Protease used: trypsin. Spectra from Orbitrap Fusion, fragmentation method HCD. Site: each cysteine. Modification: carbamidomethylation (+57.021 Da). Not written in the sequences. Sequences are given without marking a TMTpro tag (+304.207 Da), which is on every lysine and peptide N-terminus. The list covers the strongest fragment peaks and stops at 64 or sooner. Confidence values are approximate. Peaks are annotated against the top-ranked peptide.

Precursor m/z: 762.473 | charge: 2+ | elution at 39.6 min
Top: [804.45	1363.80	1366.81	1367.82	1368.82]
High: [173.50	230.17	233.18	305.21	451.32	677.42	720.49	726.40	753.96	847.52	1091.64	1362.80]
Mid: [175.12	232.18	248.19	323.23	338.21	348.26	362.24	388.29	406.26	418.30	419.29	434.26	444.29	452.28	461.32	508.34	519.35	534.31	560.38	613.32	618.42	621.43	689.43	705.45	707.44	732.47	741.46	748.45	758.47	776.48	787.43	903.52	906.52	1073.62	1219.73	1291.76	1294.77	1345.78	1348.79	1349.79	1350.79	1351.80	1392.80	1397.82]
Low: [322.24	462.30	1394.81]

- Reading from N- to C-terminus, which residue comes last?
  Residue: lysine (K).

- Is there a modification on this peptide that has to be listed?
  Nope.

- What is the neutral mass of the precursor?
  In daltons, 1522.931, from (m/z − 1.00728) × 2.

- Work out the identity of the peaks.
  451.32: y1 | 508.34: y2 | 621.43: y3 | 720.49: y4 | 461.32: b1 | 560.38: b2 | 689.43: b3 | 804.45: b4 | 903.52: b5 | 1073.62: b7 | 787.43: b4-NH3 | 753.96: prec-NH3(2+) | 305.21: cleaved tag

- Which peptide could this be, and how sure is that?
  RVEDVLGK (99%)

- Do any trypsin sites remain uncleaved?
  Total missed: 1 (after R1).